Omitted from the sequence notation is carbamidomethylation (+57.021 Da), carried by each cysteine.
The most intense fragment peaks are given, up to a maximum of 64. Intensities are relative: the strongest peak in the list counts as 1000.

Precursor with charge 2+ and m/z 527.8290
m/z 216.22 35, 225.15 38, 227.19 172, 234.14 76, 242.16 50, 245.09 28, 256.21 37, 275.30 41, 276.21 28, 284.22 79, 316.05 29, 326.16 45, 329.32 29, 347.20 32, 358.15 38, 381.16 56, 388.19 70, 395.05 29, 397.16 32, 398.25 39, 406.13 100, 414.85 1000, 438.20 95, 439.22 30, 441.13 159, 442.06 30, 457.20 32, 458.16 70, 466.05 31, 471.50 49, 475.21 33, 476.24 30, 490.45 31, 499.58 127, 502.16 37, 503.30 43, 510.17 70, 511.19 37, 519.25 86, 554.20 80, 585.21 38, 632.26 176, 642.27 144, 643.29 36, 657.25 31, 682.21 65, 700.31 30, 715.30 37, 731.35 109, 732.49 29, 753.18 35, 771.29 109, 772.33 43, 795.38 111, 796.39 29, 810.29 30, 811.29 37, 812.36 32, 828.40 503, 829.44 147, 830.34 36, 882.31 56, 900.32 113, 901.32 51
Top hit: LLPVEDLKK
Assignment confidence: very high
Chemical formula: C49H87N11O14; Backbone bonds with an ion: 5 of 8; Protein match: Purine catabolism regulatory protein (pucR, O32138); Position in protein: 441-449; Taxon: Bacillus subtilis; Measured neutral mass: 1053.643 Da; Order taken from the database: L7-K9
Labelled peaks: y7^2+ = 414.85, y7 = 828.40, y5 = 632.26, b2 = 227.19, y7 isotope = 829.44, y6 = 731.35, y3 = 388.19, y4 = 503.30, y6 isotope = 732.49

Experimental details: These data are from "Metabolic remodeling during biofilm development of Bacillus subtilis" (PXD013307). The sample under study is from Bacillus subtilis subsp. subtilis NCIB 3610 = ATCC 6051 = DSM 10. The sample: strain: NCIB 3610; material: pellicle biofilm cells; time: 28 h. The proteins underwent trypsin digestion. Fragmentation was carried out by HCD. Low-resolution MS/MS; allow 0.5 m/z on fragment masses.